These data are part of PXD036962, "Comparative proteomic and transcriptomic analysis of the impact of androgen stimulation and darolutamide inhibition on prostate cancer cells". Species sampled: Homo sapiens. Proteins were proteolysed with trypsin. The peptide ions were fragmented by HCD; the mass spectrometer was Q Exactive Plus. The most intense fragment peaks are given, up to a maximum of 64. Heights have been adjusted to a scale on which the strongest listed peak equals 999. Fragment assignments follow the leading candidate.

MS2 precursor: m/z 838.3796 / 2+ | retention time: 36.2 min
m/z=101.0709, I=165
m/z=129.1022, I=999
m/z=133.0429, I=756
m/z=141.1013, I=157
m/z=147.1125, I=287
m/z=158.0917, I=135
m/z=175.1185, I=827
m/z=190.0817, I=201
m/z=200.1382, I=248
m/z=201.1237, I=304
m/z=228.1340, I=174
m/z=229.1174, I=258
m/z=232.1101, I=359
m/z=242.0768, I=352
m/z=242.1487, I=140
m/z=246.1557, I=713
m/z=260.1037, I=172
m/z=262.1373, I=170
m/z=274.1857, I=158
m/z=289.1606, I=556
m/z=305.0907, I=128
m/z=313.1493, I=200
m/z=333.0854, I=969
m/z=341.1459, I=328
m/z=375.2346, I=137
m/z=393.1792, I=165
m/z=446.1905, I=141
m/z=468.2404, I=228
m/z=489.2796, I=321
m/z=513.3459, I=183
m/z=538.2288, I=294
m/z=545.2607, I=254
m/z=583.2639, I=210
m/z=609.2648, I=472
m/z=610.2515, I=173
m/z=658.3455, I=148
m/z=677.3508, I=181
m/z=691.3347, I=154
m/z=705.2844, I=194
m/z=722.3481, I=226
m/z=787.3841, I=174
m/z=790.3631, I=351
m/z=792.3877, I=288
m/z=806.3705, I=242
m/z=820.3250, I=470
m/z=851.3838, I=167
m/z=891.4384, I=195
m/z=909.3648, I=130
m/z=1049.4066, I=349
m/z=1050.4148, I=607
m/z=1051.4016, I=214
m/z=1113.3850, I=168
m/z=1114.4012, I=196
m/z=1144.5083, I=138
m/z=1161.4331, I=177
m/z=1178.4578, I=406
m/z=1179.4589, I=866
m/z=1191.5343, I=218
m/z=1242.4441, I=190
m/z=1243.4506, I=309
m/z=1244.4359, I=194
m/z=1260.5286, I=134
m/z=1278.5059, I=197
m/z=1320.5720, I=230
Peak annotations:
* 175.1185 = y1+
* 609.2648 = y5+
* 538.2288 = y4+
* 468.2404 = b4+
* 722.3481 = y6+
* 583.2639 = b5+
* 851.3838 = y7+
* 101.0709 = imm. Q
* 658.3455 = y6-CH4SO+
* 158.0917 = y1-NH3+
Rank 1: [-17.0265]-QIKDDNQEIASM[+15.9949]ER, probability 90%
Mods: cyclisation to pyroglutamate on the N-terminus and oxidation on M12
Elemental formula: C67H110N20O28S
Theoretical neutral mass: 1674.7519 Da
Error: -4.3 ppm
Matched intensity: 15%
Backbone bonds with an ion: 7 of 13
Residues the ladder does not order: Q1-D4, N6-Q7, S11-E13